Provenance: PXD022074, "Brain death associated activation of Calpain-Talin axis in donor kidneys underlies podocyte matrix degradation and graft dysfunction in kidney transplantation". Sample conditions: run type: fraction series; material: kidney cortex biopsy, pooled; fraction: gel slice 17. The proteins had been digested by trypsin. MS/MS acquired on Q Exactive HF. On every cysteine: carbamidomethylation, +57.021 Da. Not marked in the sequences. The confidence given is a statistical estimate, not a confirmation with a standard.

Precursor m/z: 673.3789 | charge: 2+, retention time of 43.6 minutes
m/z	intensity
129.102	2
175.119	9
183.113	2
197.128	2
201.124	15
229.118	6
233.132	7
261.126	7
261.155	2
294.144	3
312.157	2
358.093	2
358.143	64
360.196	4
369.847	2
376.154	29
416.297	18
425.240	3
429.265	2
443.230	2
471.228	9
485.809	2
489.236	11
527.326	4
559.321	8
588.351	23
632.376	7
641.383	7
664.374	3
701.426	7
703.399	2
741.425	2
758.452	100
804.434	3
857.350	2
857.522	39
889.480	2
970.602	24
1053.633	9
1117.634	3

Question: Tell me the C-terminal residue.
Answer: R, that is, arginine.

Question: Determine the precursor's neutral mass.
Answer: The calculation (m/z − 1.00728) × 2 returns 1344.743 Da.

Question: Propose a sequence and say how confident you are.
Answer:
- EVM(+15.99)LVGIGDKIR, near certain

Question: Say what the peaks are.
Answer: y1 = 175.119, a2 = 201.124, b2 = 229.118, internal-M(+15.99)L-28 = 233.132, internal-M(+15.99)L = 261.126, b3-64 = 312.157, b3-18 = 358.143, internal-VM(+15.99)L = 360.196, b3 = 376.154, y3 = 416.297, b4-64 = 425.240, y8^2+ = 429.265, b4-18 = 471.228, y9^2+ = 485.809, b4 = 489.236, y10-64^2+ = 527.326, y10^2+ = 559.321, y5 = 588.351, precursor-64^2+ = 641.383, precursor-18^2+ = 664.374, y6 = 701.426, y7-17 = 741.425, y7 = 758.452, y8 = 857.522, y9 = 970.602, y10 = 1117.634

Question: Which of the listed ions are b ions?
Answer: b2, b3 and b4.

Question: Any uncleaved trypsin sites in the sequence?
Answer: Total missed: 1 (after K10).

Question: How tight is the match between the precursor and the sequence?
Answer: The computed m/z is 673.3790; the error is therefore -0.2 ppm.

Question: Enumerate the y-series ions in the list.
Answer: y1, y3, y5, y6, y7, y8, y9 and y10.